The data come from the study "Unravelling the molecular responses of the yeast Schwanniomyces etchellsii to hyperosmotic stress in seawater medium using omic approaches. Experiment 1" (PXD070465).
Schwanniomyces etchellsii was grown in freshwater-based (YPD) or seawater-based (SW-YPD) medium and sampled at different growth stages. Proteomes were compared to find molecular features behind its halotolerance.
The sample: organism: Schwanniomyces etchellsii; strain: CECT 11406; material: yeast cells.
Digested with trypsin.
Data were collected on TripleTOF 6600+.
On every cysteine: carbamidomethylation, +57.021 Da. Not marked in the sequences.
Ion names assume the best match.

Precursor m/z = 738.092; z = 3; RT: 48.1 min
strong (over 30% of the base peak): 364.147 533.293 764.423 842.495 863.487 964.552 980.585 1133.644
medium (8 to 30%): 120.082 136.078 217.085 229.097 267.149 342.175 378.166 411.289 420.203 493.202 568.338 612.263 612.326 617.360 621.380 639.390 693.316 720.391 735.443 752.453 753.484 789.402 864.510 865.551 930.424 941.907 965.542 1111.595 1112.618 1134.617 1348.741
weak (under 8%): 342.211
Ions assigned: 420.203 is y4 | 533.293 is y5 +L | 267.149 is y5²⁺ | 842.495 is y8 +PVL | 229.097 is b2 +NN | 342.175 is b3 +L | 568.338 is b5 +IL | 639.390 is b6 +A | 752.453 is b7 +I | 865.551 is b8 +L | 980.585 is b9 +D | 621.380 is b6-H2O | 735.443 is b7-NH3 | 378.166 is int. DVY | 136.078 is imm Y
Candidate sequences: {"NNLILAILDVYQPVLLEGSK": "99%"}
Elemental formula: C102H170N24O30 | Backbone bonds with an ion: 10 of 19 | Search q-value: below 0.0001